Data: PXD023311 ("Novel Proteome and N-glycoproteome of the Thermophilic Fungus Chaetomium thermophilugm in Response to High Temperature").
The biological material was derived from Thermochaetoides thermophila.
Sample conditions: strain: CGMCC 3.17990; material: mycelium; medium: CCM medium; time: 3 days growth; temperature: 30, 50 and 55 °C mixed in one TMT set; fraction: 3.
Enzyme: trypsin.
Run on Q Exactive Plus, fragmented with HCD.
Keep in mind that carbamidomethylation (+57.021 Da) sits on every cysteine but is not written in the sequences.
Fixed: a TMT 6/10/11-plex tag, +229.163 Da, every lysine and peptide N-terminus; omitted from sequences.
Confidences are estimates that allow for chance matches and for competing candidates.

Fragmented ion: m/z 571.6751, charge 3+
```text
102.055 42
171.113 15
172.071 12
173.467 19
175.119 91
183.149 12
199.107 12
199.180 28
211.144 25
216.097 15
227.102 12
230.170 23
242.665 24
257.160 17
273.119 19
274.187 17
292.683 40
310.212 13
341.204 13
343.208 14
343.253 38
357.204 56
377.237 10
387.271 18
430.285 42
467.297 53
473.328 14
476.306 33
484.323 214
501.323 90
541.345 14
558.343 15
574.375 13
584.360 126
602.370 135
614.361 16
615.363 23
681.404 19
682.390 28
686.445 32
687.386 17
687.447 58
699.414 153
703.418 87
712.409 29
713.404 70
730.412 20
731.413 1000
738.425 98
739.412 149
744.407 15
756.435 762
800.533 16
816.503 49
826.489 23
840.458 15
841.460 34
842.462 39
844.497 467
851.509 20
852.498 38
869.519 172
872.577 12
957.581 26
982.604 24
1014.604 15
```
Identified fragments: 175.119 (y1 +R), 274.187 (y2 +V), 387.271 (y3 +L), 484.323 (y4 +P), 242.665 (y4^2), 699.414 (y6 +NT), 756.435 (y7 +G), 869.519 (y8 +I), 982.604 (y9 +L), 343.253 (b1 +L), 430.285 (b2 +S), 501.323 (b3 +A), 602.370 (b4 +T), 731.413 (b5 +E), 844.497 (b6 +L), 957.581 (b7 +I), 1014.604 (b8 +G), 257.160 (y2-17), 467.297 (y4-17), 681.404 (y6-18), 682.390 (y6-17), 341.204 (y6-18^2), 738.425 (y7-18), 739.412 (y7-17), 851.509 (y8-18), 852.498 (y8-17), 584.360 (b4-18), 713.404 (b5-18), 826.489 (b6-18), 473.328 (a3), 574.375 (a4), 703.418 (a5), 816.503 (a6), 171.113 (int IG), 172.071 (int GN), 183.149 (int PL-28), 199.107 (int TP), 211.144 (int PL), 216.097 (int NT), 273.119 (int GNT), 310.212 (int PLV), 102.055 (Imm-E), 230.170 (intact tag)
Rank 1: LSATELIGNTPLVR
Match confidence: 0.99
Mods: only the fixed ones | Calculated monoisotopic mass: 1712.0035 Da | Error: -0.0 ppm | Matched intensity: 88% | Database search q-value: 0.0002 | Organism: Chaetomium thermophilum | Neutral mass: 1712.003 Da | Order taken from the database: N9-T10
Another precursor seems to contribute: FVPIIAPETAVPAR [z=3] - 343.208 (y3), 476.306 (b2), 614.361 (y6), 686.445 (b4), 840.458 (y8)